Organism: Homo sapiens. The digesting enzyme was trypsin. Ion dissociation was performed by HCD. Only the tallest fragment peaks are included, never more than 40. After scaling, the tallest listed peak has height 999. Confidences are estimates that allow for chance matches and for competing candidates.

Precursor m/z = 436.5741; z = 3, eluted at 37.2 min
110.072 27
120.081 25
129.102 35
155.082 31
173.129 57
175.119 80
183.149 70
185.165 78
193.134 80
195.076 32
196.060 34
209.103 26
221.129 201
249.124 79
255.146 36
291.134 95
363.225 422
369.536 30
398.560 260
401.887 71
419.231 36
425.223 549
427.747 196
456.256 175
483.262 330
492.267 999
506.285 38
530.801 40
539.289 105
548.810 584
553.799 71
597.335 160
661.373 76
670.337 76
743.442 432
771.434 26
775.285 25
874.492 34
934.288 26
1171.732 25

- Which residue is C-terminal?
  Arginine, i.e. R.

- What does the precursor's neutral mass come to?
  The calculation (m/z − 1.00728) × 3 returns 1306.700 Da.

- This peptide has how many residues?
  Residues: 11.

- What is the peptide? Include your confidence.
  NPLEELRPSPR
Reliability: 0.99

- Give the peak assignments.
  [(175.12, "y1"), (195.08, "b2-NH3"), (255.15, "y2-NH3"), (363.23, "y6++"), (398.56, "y10+++"), (419.23, "y7-NH3++"), (427.75, "y7++"), (456.26, "y4"), (483.26, "y8-H2O++"), (492.27, "y8++"), (548.81, "y9++"), (597.34, "y10++")]